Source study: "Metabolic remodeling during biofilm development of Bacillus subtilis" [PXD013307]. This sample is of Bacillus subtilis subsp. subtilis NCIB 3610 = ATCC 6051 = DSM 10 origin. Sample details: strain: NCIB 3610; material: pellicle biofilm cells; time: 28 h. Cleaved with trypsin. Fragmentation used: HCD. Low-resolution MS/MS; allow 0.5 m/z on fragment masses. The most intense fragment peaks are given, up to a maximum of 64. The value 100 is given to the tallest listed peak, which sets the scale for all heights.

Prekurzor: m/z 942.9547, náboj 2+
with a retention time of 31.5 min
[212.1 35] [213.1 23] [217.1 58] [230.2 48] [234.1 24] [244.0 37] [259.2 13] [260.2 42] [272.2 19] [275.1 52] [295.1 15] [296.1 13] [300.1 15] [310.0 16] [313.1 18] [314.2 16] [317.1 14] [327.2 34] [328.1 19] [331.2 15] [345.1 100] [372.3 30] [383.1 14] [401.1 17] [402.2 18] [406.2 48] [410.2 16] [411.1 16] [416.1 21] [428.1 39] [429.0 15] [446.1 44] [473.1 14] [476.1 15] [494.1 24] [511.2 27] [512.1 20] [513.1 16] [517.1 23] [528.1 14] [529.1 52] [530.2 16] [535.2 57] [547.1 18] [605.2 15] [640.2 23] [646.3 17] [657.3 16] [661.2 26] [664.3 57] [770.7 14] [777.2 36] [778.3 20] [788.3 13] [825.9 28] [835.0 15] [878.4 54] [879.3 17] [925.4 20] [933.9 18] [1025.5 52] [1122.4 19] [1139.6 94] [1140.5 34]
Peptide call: TDQTTQANFTLEEMKK 0.99
Molecular formula: C79H129N21O30S | Theoretical neutral mass: 1883.8935 Da | Precursor error: +0.7 ppm | Source protein: Bacillopeptidase F (bpr, P16397) | Location: 893-908 | Taxon: Bacillus subtilis | Neutral mass: 1883.895 Da
Explained peaks:
b_3: 345.1
y_9: 1139.6
b_2: 217.1
y_5: 664.3
y_4: 535.2
y_7: 878.4
y_2: 275.1
y_8: 1025.5
b_5-H2O: 529.1
y_3: 406.2
b_4: 446.1
b_4-H2O: 428.1
y_6: 777.2
y_9 iso1: 1140.5
y_6 iso1: 778.3
precursor-H2O 2+: 933.9
b_5: 547.1
y_5-H2O: 646.3
y_7 iso1: 879.3
b_6-H2O: 657.3
y_14 2+: 835.0
a_3: 317.1